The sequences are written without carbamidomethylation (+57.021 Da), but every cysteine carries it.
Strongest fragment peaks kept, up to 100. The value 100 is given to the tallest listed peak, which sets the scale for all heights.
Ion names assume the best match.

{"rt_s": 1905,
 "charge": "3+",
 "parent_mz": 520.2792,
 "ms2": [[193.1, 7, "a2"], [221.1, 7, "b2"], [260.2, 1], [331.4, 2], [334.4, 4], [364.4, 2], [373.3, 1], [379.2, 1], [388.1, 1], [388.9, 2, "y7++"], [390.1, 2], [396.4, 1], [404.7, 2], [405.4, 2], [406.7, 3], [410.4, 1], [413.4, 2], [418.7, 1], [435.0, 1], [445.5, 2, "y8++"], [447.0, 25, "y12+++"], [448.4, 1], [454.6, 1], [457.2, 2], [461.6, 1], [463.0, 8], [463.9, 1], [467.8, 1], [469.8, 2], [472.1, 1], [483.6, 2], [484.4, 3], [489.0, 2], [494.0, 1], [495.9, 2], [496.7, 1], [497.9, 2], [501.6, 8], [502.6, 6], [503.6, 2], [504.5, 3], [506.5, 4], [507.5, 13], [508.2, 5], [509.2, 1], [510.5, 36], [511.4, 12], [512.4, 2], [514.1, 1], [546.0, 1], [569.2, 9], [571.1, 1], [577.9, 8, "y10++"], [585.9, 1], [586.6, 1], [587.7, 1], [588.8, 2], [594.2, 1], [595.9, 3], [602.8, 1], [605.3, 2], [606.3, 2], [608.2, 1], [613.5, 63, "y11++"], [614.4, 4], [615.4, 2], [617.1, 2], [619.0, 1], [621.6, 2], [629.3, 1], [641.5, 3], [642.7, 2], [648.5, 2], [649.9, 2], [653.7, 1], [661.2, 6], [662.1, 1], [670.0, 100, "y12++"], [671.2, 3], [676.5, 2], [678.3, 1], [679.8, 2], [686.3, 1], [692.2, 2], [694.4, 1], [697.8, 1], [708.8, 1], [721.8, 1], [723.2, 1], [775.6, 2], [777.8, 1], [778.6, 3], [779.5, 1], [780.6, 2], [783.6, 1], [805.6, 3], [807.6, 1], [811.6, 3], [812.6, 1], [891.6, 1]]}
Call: GYIAQHLDKETVGK (prob. 98%)
Formula: C69H111N19O22
Calculated monoisotopic mass: 1557.8151 Da
Error: +0.4 ppm
Measured neutral mass: 1557.816 Da
Stretches of unproven order: G1-Y2, Q5-H6, D8-K14

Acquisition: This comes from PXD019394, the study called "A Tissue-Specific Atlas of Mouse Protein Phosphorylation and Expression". The sample was taken from Mus musculus. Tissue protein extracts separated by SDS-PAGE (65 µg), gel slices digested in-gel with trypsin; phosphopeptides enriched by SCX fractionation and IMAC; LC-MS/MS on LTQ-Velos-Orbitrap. Sample conditions: run type: fraction series; material: brain; extract: whole proteome, in-gel tryptic digest; fraction: 9. The proteins had been digested by trypsin. Fragmentation | CID. Low-resolution MS/MS; allow 0.5 m/z on fragment masses.